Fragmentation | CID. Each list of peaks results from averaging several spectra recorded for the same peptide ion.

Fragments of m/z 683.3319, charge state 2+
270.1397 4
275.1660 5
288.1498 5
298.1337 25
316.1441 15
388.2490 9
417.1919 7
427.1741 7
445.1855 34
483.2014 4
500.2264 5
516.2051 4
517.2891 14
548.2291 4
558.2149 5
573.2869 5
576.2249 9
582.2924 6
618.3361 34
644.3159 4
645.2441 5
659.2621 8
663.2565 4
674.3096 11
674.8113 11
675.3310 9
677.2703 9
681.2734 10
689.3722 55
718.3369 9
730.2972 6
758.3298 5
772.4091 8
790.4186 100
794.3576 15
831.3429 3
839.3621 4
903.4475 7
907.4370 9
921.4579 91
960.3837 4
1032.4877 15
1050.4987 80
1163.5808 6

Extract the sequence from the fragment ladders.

The uncharged mass of the precursor at m/z 683.3319 (2+) is 1364.649 Da.

y series from the C-terminal end, starting value H2O + H+ (19.018):
y2 275.1660: +256.1482 = a gap that fits K + Q (order open)
y3 388.2490: +113.0830 = L/I
y4 517.2891: +129.0401 = E
y5 618.3361: +101.0470 = T
y6 689.3722: +71.0361 = A
y7 790.4186: +101.0464 = T
y8 921.4579: +131.0393 = M
y9 1050.4987: +129.0408 = E
y10 1163.5808: +113.0821 = L/I
Remaining mass between the last y ion and MH+: 202.08 = a gap that fits A + M, or C + V, or D + S, or T + T (order open)

Here is the b series, read from the N-terminus and starting from a proton (1.007):
b? 316.1441: +315.1368 = a gap that fits E + W (order open)
b? 445.1855: +129.0414 = E
b? 576.2249: +131.0394 = M
b? 677.2703: +101.0454 = T

These singly charged ions give only part of the sequence: <202.08>LEMTATEL<256.1482>. Any L could be I.

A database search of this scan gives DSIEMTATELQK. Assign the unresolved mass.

The gap of 202.08 is DS, calculated 202.059.
The gap of 256.1482 is QK, calculated 256.154.
Calculated mass 1364.649 Da; observed 1364.649 Da.

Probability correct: 99%
Peak identities: 275.1660 is y2, 288.1498 is a3, 298.1337 is b3-H2O, 316.1441 is b3, 388.2490 is y3, 417.1919 is a4, 427.1741 is b4-H2O, 445.1855 is b4, 517.2891 is y4, 548.2291 is a5, 558.2149 is b5-H2O, 573.2869 is y10-H2O++, 576.2249 is b5, 582.2924 is y10++, 618.3361 is y5, 659.2621 is b6-H2O, 674.3096 is precursor-H2O++, 674.8113 is precursor-NH3++, 677.2703 is b6, 689.3722 is y6, 730.2972 is b7-H2O, 772.4091 is y7-H2O, 790.4186 is y7, 831.3429 is b8-H2O, 903.4475 is y8-H2O, 921.4579 is y8, 960.3837 is b9-H2O, 1032.4877 is y9-H2O, 1050.4987 is y9, 1163.5808 is y10